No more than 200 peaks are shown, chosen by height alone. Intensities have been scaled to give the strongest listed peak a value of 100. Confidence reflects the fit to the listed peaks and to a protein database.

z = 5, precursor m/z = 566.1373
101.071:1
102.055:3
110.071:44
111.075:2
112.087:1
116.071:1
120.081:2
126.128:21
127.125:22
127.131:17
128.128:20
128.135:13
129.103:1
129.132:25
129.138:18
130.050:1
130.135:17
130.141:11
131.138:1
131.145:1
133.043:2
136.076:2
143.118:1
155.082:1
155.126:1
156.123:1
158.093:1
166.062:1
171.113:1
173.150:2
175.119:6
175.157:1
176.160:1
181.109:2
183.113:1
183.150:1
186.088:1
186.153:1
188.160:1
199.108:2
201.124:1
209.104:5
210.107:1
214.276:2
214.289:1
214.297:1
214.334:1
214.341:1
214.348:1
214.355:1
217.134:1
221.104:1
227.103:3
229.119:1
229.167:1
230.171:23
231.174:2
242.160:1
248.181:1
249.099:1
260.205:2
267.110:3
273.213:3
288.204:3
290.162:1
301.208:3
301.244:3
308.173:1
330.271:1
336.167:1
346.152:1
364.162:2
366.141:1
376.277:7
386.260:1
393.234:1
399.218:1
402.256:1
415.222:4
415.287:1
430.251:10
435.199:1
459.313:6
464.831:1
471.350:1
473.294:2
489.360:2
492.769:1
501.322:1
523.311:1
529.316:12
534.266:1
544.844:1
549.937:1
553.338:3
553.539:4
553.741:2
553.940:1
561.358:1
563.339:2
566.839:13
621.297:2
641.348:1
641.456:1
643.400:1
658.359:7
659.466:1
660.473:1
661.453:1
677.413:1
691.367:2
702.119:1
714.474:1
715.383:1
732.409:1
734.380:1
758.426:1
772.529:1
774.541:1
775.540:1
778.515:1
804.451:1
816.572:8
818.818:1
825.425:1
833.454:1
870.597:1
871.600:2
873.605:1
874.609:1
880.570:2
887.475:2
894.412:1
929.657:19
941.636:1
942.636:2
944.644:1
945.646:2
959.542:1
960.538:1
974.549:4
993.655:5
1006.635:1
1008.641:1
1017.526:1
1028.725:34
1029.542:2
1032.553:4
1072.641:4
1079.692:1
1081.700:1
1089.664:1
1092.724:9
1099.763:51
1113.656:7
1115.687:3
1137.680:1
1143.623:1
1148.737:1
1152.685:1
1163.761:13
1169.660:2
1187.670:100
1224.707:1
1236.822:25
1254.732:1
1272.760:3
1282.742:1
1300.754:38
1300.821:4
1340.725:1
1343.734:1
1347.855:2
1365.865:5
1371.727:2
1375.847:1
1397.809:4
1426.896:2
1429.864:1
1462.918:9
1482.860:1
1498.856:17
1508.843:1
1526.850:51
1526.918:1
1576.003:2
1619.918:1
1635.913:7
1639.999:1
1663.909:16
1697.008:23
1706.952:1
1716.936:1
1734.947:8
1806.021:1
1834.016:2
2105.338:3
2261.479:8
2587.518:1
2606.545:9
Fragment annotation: immonium E at 102.055, immonium H at 110.071, immonium H iso1 at 111.075, tag reporter at 126.128, tag reporter at 127.125, tag reporter at 127.131, tag reporter at 128.128, tag reporter at 128.135, tag reporter at 129.132, tag reporter at 129.138, tag reporter at 130.135, tag reporter at 130.141, tag reporter at 131.138, tag reporter at 131.145, int AV-CO at 143.118, int AV at 171.113, int HA-CO at 181.109, int PE-CO at 199.108, int EV-CO at 201.124, int HA at 209.104, int HA iso1 at 210.107, int PE at 227.103, int EV at 229.119, cleaved tag at 230.171, cleaved tag iso1 at 231.174, int EH-H2O at 249.099, int EH at 267.110, a1 at 273.213, b1 at 301.208, int HAV at 308.173, int PEH-H2O at 346.152, int PEH at 364.162, y1 at 376.277, a2 at 402.256, int GK[+229.1629] at 415.287, b2 at 430.251, int PEHA at 435.199, y2-CH4SO at 459.313, int LK[+229.1629] at 471.350, int K[+229.1629]D at 473.294, a3 at 501.322, y2 at 523.311, b3 at 529.316, int PEHAV at 534.266, prec-CH4SO^5 at 553.338, prec-CH4SO^5 iso1 at 553.539, prec-CH4SO^5 iso2 at 553.741, prec-CH4SO^5 iso3 at 553.940, int AVLK[+229.1629] at 641.456, int VEGK[+229.1629] at 643.400, b4 at 658.359, b5 at 715.383, y3-CH4SO at 816.572, y3 at 880.570, y4-CH4SO at 929.657, y4 at 993.655, y5-CH4SO at 1028.725, b6 at 1072.641, y5 at 1092.724, y6-CH4SO at 1099.763, b15^2 at 1152.685, y6 at 1163.761, b7-H2O at 1169.660, b7 at 1187.670, y7-CH4SO at 1236.822, y16-H2O^2 at 1254.732, a8 at 1272.760, b8-H2O at 1282.742, b8 at 1300.754, y7 at 1300.821, y8-CH4SO at 1365.865, b9 at 1397.809, y8 at 1429.864, y9-CH4SO at 1462.918, a10 at 1498.856, b10-H2O at 1508.843, b10 at 1526.850, y9 at 1526.918, y10-CH4SO at 1576.003, a11 at 1635.913, y10 at 1639.999, b11 at 1663.909, a12 at 1706.952, b12-H2O at 1716.936, b12 at 1734.947, a13 at 1806.021, b13 at 1834.016
Match: [+229.1629]-AEVEGK[+229.1629]DLPEHAVLK[+229.1629]M[+15.9949]K[+229.1629]
Confidence: confident
Other possibilities: none in contention
Modified residues: a TMT 6/10/11-plex tag on the N-terminus, a TMT 6/10/11-plex tag on K6, a TMT 6/10/11-plex tag on K15, oxidation on M16 and a TMT 6/10/11-plex tag on K17; Elemental formula: C115[13C]16H220N26[15N]4O35S; Calculated monoisotopic mass: 2825.6496 Da; Intensity explained: 81%; Cleavages seen: 16 of 16; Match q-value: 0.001; Protein match: Heterogeneous nuclear ribonucleoprotein U (HNRNPU, Q00839); Organism: Homo sapiens; Measured neutral mass: 2825.650 Da

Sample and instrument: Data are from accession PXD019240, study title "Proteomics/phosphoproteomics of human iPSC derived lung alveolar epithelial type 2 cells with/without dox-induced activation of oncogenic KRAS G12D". Origin (species): Homo sapiens. Conditions of this sample: strain: iPSC line with NKX2-1 GFP and SFTPC tdTomato reporters; material: iPSC-derived alveolar epithelial type 2 cells; genotype: doxycycline-inducible KRAS G12D in AAVS1; extract: whole proteome; tmt mix: doxycycline vs vehicle. Protein cleavage by trypsin. MS used: Q Exactive HF-X. Fragments with a clear isotope pattern were recalculated as singly charged ions.